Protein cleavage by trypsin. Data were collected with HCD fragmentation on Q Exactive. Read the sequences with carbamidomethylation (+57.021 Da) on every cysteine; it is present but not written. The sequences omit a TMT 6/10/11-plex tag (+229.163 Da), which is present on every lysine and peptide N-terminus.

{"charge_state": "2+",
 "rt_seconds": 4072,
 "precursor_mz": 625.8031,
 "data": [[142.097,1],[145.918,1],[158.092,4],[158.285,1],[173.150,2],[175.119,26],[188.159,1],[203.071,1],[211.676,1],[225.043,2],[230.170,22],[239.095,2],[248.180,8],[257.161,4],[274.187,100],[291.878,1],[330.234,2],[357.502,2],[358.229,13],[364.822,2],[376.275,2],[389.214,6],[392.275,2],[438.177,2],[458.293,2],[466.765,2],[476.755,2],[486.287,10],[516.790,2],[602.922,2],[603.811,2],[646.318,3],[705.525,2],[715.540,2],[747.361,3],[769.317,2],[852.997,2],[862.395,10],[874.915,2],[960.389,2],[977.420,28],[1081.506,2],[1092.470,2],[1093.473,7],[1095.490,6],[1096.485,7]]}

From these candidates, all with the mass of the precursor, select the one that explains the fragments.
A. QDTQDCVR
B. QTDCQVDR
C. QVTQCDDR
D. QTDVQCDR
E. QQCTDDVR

E
Tally of matched b and y ions: 4 for A, 4 for B, 2 for C, 2 for D and 9 for E.

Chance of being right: 99%
Interpreted peaks: 274.187 y2; 977.420 b6; 175.119 y1; 230.170 whole tag; 358.229 b1; 486.287 b2; 862.395 b5; 389.214 y3; 158.092 y1-NH3; 257.161 y2-NH3; 747.361 b4; 646.318 b3; 330.234 a1; 960.389 b6-NH3; 458.293 a2